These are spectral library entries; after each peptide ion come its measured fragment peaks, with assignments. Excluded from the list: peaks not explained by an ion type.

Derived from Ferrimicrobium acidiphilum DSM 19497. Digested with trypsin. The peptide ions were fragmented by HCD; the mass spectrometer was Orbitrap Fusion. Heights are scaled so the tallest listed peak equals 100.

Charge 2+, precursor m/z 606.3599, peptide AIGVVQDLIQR
157.133 36 a2
175.118 5 y1
185.129 20 b2
199.180 8 int(LI-28)
227.175 6 int(LI)
228.133 6 int(VQ)
242.150 23 b3
256.167 5 int(GVV)
303.178 9 y2
313.224 23 a4
341.219 16 b4
416.265 6 y3
436.254 8 y7(2+)
440.291 6 b5
529.343 13 y4
644.376 25 y5
772.434 60 y6
871.502 100 y7
1027.592 99 y9
Assignment confidence: 0.99

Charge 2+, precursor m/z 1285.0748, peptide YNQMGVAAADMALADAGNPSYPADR
175.118 18 y1
278.115 11 b2
389.143 8 b3-17
406.174 14 b3
458.237 100 y4
621.301 15 y5
747.322 15 b7-17
764.335 8 b7
805.387 81 y7
818.350 7 b8-17
835.379 9 b8
919.434 12 y8
976.449 34 y9
1047.493 45 y10
1162.521 34 y11
1233.555 54 y12
1346.637 43 y13
1417.678 35 y14
1548.719 31 y15
1663.747 42 y16
1734.775 40 y17
1805.822 50 y18
1876.849 47 y19
Assignment confidence: 0.99

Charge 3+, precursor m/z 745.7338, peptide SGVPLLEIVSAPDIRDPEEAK
479.255 15 y8(2+)
573.291 15 y5
664.330 16 y12(2+)
664.696 73 y18(3+)
665.030 100 y18(3+) isotope
713.862 24 y13(2+)
770.405 24 y14(2+)
770.910 30 y14(2+) isotope
834.926 36 y15(2+)
891.468 38 y16(2+)
948.013 14 y17(2+)
996.538 74 y18(2+)
Assignment confidence: 0.99

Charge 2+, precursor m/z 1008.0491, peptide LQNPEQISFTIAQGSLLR
175.119 5 y1
212.103 2 int(NP)
225.124 4 b2-17
242.150 21 b2
243.110 4 int(QN)
288.204 3 y2
339.169 3 b3-17
341.147 2 int(NPE)
355.162 9 int(PEQ)
356.193 18 b3
401.289 2 y3
468.244 5 int(PEQI)
469.205 9 int(QNPE)
488.320 3 y4
545.343 14 y5
555.278 2 int(PEQIS)
565.264 5 b5-17
582.292 12 b5
673.401 11 y6
693.322 7 b6-17
710.351 12 b6
744.439 32 y7
795.436 3 a7
806.411 7 b7-17
821.455 4 y15-18(2+)
821.952 7 y15-17(2+)
823.433 21 b7
830.461 29 y15(2+)
857.523 13 y8
878.475 3 y16-18(2+)
878.973 6 y16-17(2+)
887.480 21 y16(2+)
943.002 3 y17-17(2+)
958.570 31 y9
999.044 2 precursor-18(2+)
999.544 6 precursor-17(2+)
1000.045 10 precursor-17(2+) isotope
1105.638 25 y10
1175.646 3 y11-17
1192.672 100 y11
1305.756 39 y12
1433.815 18 y13
1642.875 2 y15-17
1659.906 50 y15
1773.954 16 y16
Assignment confidence: 0.99